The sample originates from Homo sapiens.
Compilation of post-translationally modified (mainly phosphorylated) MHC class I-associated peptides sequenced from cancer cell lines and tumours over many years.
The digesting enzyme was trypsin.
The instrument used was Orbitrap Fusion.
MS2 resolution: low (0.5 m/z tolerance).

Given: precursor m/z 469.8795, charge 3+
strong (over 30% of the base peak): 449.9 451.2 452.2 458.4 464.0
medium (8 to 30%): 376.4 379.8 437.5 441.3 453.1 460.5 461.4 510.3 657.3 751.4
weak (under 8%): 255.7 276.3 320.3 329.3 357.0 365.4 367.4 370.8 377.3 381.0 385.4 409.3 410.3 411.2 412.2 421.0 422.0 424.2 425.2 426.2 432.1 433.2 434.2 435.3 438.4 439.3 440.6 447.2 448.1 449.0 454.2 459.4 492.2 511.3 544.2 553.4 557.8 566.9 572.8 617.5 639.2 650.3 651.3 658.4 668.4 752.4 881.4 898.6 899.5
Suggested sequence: HSDAVFT[Dehydrated]DNYTR (0.70); else HSDAVFTD[Dehydrated]NYTR (0.15)
Source protein: VIP peptides (VIP, P01282) | Residues: 125-136
Ions assigned (top candidate): 276.3 (y2); 553.4 (y4); 668.4 (y5); 751.4 (y6); 376.4 (y6²⁺); 898.6 (y7); 449.9 (y7²⁺); 411.2 (b4); 510.3 (b5); 657.3 (b6); 650.3 (y5-H2O); 464.0 (precursor-H2O³⁺); 412.2 (b4 13C); 511.3 (b5 13C); 658.4 (b6 13C); 752.4 (y6 13C)